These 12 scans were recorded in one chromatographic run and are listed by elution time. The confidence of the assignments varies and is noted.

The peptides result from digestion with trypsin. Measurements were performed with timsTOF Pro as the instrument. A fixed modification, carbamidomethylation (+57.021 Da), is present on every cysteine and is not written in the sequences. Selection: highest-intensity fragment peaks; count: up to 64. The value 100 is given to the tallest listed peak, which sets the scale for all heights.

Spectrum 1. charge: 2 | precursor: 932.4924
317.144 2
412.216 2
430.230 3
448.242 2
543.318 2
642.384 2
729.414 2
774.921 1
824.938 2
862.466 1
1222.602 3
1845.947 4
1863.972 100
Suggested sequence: SQTIIVSGESGAGKTEATK (fairly high, 90%)
Protein: Myosin-A (PBANKA_1355700, A0A509ATE8) | Position in protein: 184-202 | Residues whose order the peaks leave open: S1-Q2, G8-S10, G11-T15, E16-K19
Peak identities: {"precursor": 1863.97, "y13": 1222.60, "b4": 430.23, "b4-H2O": 412.22, "b7": 729.41, "y17++": 824.94, "b6": 642.38, "b5": 543.32, "y4": 448.24, "b3": 317.14, "y9": 862.47}

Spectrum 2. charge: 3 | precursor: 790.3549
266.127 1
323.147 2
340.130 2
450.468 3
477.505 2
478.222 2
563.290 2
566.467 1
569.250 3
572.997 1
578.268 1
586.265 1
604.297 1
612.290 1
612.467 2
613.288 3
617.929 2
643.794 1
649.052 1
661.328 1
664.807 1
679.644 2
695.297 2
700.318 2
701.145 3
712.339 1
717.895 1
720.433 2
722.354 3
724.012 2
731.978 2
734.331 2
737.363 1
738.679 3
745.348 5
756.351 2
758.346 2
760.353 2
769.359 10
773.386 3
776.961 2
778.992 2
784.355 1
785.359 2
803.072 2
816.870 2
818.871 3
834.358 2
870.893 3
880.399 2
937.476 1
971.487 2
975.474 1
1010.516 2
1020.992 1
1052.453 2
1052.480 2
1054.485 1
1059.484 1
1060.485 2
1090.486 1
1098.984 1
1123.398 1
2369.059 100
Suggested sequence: HQGVM(+15.99)VGM(+15.99)GNKDSYVGDEAQSK (fairly high, 90%)
Residues whose order the peaks leave open: H1-Q2, V4-M5, V6-K11, S13-V15, G16-K22
Peak identities: {"precursor": 2369.06, "b5": 569.25, "y20++": 1052.48, "y7": 734.33, "b3": 323.15, "b12++": 643.79, "precursor-H2O+++": 784.36, "b2": 266.13, "b11++": 586.27}

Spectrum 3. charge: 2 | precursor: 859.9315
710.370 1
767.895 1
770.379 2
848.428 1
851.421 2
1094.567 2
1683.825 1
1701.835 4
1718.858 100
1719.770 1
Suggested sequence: GQNKDQVTNSVGALCK (low, 60%)
Peak identities: {"precursor": 1718.86, "precursor-NH3++": 851.42, "b7": 770.38, "y8": 848.43, "y13++": 710.37}

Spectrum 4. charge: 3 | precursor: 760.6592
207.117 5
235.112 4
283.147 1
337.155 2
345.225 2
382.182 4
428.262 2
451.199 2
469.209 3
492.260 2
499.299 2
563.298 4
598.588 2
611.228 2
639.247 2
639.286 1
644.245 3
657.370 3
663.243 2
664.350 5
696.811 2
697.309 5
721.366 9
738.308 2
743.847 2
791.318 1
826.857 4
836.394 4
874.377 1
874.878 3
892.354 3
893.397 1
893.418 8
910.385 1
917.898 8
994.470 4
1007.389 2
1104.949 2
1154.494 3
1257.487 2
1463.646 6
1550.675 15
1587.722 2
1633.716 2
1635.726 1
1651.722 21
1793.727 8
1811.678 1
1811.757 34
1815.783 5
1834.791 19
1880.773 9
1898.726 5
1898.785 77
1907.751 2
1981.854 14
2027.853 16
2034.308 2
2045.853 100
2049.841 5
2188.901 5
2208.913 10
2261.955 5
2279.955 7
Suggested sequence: AYFSCTSAHTCTGDGTAM(+15.99)VAR (high, 99%)
Residues whose order the peaks leave open: H9-T10, V19-R21
Peak identities: {"y19": 2045.85, "y18": 1898.79, "y17": 1811.76, "y16": 1651.72, "y18-CH4SO": 1834.79, "y19-H2O": 2027.85, "y15": 1550.68, "y19-CH4SO": 1981.85, "y20": 2208.91, "y7": 721.37, "y18-H2O": 1880.77, "y17-H2O": 1793.73, "y9": 893.42, "precursor": 2279.96, "y14": 1463.65, "a2": 207.12, "y6": 664.35, "y5": 563.30, "b3": 382.18, "y8": 836.39, "y10": 994.47, "y7-CH4SO": 657.37, "b4": 469.21, "y11": 1154.49, "y13++": 696.81, "y4-CH4SO": 428.26, "b5-H2O": 611.23, "y3": 345.23, "b4-H2O": 451.20, "y4": 492.26, "y16-H2O": 1633.72, "y5-CH4SO": 499.30, "y20++": 1104.95, "y16-CH4SO": 1587.72}

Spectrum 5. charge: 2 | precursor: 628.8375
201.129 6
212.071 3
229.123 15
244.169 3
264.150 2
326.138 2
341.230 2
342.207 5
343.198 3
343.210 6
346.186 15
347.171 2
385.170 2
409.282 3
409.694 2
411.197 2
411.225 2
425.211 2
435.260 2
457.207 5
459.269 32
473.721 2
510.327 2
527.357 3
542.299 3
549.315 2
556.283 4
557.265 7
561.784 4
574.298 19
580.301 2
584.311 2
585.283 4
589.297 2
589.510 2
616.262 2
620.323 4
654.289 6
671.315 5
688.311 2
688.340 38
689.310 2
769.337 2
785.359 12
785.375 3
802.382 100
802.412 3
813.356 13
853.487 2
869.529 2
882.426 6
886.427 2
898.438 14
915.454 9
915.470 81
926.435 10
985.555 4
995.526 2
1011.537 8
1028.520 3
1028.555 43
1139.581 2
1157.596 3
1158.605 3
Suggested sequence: VEILNNDLGNR (high, 99%)
Protein: Endoplasmic reticulum chaperone BIP (BIP, A0A509AJG0) | Position in protein: 50-60 | Residues whose order the peaks leave open: G9-R11
Peak identities: {"y7": 802.38, "y8": 915.47, "y9": 1028.56, "y6": 688.34, "y4": 459.27, "y5": 574.30, "y3": 346.19, "b2": 229.12, "y8-NH3": 898.44, "y7-NH3": 785.36, "y9-NH3": 1011.54, "y5-NH3": 557.27, "y6-NH3": 671.32, "b3": 342.21, "int(LNND)": 457.21, "y5-H2O": 556.28, "precursor-NH3++": 620.32, "y10 M+1": 1158.61, "y10": 1157.60, "y10-H2O": 1139.58}

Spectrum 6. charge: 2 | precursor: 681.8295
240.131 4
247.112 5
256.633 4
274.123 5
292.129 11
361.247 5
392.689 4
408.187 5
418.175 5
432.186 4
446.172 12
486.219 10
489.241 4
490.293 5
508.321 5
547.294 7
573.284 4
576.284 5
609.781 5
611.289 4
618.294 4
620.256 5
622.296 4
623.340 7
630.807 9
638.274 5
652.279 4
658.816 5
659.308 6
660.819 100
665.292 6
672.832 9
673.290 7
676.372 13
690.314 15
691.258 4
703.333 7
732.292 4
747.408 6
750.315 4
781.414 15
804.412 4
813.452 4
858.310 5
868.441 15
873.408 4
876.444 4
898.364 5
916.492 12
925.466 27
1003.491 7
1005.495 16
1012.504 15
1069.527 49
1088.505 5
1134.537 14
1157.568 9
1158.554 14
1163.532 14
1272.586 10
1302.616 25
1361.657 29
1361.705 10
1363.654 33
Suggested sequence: VEEEEAWITEK (fairly high, 90%)
Residues whose order the peaks leave open: V1-E2, I8-K11
Peak identities: {"y8": 1005.50, "y9": 1134.54, "y5": 676.37, "precursor-H2O++": 672.83, "y6": 747.41, "y4": 490.29, "y7": 876.44}

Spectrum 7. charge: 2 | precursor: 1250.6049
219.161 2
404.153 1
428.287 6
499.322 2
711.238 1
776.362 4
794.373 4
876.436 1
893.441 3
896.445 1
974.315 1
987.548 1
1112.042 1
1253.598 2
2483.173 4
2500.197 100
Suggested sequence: YNSSQTIVSNASCTTNCLAPIAK (fairly high, 90%)
Protein: Glyceraldehyde-3-phosphate dehydrogenase (PBANKA_1326400, A0A509AQ04) | Position in protein: 141-163 | Residues whose order the peaks leave open: Y1-N2, S3-I7, S9-T14, T15-L18, P20-K23
Peak identities: {"precursor": 2500.20, "y4": 428.29, "b7-H2O": 776.36, "b7": 794.37, "b8": 893.44, "y5": 499.32, "y9": 987.55, "y21++": 1112.04}

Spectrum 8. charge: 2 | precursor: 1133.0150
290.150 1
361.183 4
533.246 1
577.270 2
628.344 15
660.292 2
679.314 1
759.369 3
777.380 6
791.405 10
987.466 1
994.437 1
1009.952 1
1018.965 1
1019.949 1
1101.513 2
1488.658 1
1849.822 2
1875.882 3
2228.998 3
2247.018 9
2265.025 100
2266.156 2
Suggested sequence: DLYANTVM(+15.99)SGGTTM(+15.99)YPGIADR (fairly high, 90%)
Residues whose order the peaks leave open: D1-L2, Y3-N5, T6-V7, M8-M14, P16-I18, D20-R21
Peak identities: {"precursor": 2265.03, "y6": 628.34, "y7": 791.41, "b7": 777.38, "y3": 361.18, "b7-H2O": 759.37, "b5": 577.27, "b6-H2O": 660.29, "y2": 290.15, "y19-H2O++": 1009.95, "b9-NH3": 994.44, "y19++": 1018.97, "y14": 1488.66}

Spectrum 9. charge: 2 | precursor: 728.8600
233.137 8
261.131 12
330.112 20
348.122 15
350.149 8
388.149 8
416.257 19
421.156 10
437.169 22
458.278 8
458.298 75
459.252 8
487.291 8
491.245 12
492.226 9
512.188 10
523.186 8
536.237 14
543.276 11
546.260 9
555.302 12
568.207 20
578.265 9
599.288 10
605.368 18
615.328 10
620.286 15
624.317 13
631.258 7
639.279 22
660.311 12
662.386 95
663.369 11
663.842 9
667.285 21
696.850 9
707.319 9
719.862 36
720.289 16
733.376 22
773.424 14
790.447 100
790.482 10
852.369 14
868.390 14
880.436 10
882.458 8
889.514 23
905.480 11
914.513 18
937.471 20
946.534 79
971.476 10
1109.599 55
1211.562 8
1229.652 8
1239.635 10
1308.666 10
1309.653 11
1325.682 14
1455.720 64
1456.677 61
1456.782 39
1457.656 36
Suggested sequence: MSEYGVQGFPTIK (high, 99%)
Residues whose order the peaks leave open: S2-E3, P10-K13
Peak identities: {"y7": 790.45, "y6": 662.39, "y9": 946.53, "y4": 458.30, "y10": 1109.60, "precursor-H2O++": 719.86, "y8": 889.51, "a6": 639.28, "int(SEYG)": 437.17, "b6": 667.29, "b5": 568.21, "b3-H2O": 330.11, "y5": 605.37, "b3": 348.12, "y12": 1325.68, "y7-NH3": 773.42, "y10++": 555.30}

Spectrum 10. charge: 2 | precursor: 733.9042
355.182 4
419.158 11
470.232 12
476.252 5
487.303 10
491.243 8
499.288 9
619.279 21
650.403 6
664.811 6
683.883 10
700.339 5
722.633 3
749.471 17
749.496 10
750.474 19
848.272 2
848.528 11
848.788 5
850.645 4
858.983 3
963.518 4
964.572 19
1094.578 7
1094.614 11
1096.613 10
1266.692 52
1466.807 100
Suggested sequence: TVTAMDVVYALKR (fairly high, 90%)
Residues whose order the peaks leave open: T1-V2, T3-A4, M5-D6, Y9-R13
Peak identities: {"precursor": 1466.81, "y11": 1266.69, "b6": 619.28, "y6": 749.47, "y9": 1094.61, "y5": 650.40, "b7-H2O": 700.34}

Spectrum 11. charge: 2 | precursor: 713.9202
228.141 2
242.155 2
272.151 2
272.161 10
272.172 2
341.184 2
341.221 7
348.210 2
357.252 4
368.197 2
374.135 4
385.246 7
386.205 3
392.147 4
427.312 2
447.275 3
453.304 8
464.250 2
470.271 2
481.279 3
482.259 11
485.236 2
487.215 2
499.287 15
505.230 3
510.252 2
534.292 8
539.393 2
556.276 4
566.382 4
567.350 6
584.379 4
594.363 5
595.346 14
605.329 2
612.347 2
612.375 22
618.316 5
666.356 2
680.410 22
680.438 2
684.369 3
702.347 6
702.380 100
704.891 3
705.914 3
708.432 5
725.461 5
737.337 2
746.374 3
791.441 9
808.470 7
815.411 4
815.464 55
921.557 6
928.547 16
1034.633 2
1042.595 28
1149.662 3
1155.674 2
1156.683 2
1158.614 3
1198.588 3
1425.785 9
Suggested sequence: SALLNIIPASTGAAK (high, 99%)
Protein: Glyceraldehyde-3-phosphate dehydrogenase (PBANKA_1326400, A0A509AQ04) | Position in protein: 204-218 | Residues whose order the peaks leave open: S1-L3, S10-K15
Peak identities: {"y8": 702.38, "y9": 815.46, "y11": 1042.60, "b6": 612.38, "y10": 928.55, "b5": 499.29, "b6-NH3": 595.35, "b5-NH3": 482.26, "b3": 272.16, "y6": 534.29, "int(LLN)": 341.22, "b4": 385.25, "b7-NH3": 708.43, "b7": 725.46, "b6-H2O": 594.36, "a4": 357.25, "a6": 584.38, "b5-H2O": 481.28, "y8-H2O": 684.37, "y12 M+1": 1156.68, "y7": 605.33, "y12": 1155.67, "int(PASTGA)": 485.24}
Another precursor seems to contribute: EFDLLQPIHVSK, 2+, precursor 713.39. Ions: b3 392.15, y4 470.27, b4 505.23, b5 618.32, y6 680.41, b6 746.37, y7 808.47, y8 921.56, y9 1034.63, y10 1149.66

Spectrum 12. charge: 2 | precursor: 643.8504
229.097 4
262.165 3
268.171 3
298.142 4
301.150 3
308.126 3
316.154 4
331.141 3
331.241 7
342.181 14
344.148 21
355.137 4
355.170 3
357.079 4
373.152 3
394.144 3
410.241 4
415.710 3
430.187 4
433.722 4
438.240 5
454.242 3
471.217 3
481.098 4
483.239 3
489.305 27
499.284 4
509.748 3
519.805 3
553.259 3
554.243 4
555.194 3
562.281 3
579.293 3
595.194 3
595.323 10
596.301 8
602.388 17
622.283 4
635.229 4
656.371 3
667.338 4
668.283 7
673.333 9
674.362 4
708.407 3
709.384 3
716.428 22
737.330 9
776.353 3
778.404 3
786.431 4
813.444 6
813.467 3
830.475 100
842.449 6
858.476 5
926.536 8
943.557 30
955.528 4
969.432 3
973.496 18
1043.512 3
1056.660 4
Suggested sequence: DDLINNLGTIAK (high, 99%)
Protein: Endoplasmin, putative (PBANKA_1437300, A0A509B0M9) | Position in protein: 152-163 | Residues whose order the peaks leave open: D1-L3, G8-K12
Peak identities: {"y8": 830.48, "y9": 943.56, "y5": 489.31, "y7": 716.43, "b3": 344.15, "y6": 602.39, "int(INN)": 342.18, "y9-NH3": 926.54, "b6-NH3": 668.28, "y8-NH3": 813.44, "b5-NH3": 554.24, "a3": 316.15, "b5-H2O": 553.26}